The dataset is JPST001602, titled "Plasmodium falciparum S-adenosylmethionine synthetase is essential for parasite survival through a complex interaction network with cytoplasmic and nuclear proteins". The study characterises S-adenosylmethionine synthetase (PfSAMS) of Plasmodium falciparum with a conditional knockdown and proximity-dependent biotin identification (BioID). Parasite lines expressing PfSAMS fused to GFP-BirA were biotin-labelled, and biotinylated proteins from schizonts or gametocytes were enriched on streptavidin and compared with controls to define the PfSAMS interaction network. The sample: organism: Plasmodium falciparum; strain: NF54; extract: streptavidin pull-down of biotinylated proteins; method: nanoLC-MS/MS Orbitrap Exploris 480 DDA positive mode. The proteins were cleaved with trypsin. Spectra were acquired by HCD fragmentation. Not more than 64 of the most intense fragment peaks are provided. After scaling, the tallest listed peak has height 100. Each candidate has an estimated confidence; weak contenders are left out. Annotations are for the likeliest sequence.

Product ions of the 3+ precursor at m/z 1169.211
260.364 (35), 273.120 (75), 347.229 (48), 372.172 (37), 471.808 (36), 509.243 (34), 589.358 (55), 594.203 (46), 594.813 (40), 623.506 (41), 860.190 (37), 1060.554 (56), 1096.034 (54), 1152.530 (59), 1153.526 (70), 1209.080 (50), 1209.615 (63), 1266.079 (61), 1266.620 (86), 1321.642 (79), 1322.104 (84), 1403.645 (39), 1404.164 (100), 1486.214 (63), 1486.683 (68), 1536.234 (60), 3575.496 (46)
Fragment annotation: [(347.229, "y3 +SLK"), (589.358, "y5 +LE"), (1060.554, "y9"), (1152.530, "y20++"), (1209.080, "y21++ +I"), (1266.079, "y22++ +N"), (1403.645, "y24++ +FQ"), (273.120, "b3 +GNT"), (1321.642, "y23-NH3++")]
Matches: {"GNTYTYFQNIDEDADDNDLLKNVEELESLK": "90%"}
PTMs: none | Elemental formula: C151H229N37O59 | Backbone bonds with an ion: 8 of 29 | Measured neutral mass: 3504.611 Da | Order not fixed by the main ion series: G1-T3, Y4-Y6, F7-Q8, D11-K21, N22-E25, L26-E27, S28-K30